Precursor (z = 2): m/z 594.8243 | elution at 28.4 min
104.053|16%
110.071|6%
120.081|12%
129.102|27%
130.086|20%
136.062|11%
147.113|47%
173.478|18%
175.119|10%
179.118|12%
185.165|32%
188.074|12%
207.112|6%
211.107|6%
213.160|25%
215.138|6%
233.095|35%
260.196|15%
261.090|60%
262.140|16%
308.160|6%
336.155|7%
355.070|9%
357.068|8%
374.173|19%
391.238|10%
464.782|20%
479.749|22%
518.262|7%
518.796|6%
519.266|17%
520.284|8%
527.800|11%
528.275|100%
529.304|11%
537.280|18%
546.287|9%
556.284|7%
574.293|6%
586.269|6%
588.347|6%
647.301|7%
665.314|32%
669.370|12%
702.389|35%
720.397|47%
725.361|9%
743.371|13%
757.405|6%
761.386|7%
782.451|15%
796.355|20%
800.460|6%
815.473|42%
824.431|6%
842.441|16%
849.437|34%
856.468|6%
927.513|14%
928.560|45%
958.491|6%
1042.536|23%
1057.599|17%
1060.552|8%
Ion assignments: y(1) at 147.113; y(2) at 262.140; y(5) at 588.347; y(6) at 702.389; y(7) at 815.473; y(8) at 928.560; y(8)++ at 464.782; y(9) at 1057.599; y(9)++ at 529.304; b(2) at 261.090; b(3) at 374.173; b(6) at 757.405; b(7) at 856.468; b(8) at 927.513; b(9) at 1042.536; y(1)-H2O at 129.102; y(1)-NH3 at 130.086; a(2) at 233.095; immonium M at 104.053
Best hit: MELINRVADK
Estimated probability: 0.99
Modifications: none | Precursor mass error: +0.7 ppm | Intensity explained: 41% | Backbone bonds with an ion: 9 of 9 | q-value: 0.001 | Precursor neutral mass: 1187.634 Da | Order not shown by the fragments: none

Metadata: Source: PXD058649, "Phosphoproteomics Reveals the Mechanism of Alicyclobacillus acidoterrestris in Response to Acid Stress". Material from Alicyclobacillus acidoterrestris was analysed. Cells ground in liquid nitrogen, lysed in urea buffer, TCA precipitated, trypsin digested, reduced and alkylated; phosphopeptides enriched; LC-MS/MS on Q Exactive HF. Sample conditions: material: cells; medium: AAM medium. For digestion, trypsin was used. Tandem mass spectra were obtained on Q Exactive HF by means of HCD fragmentation.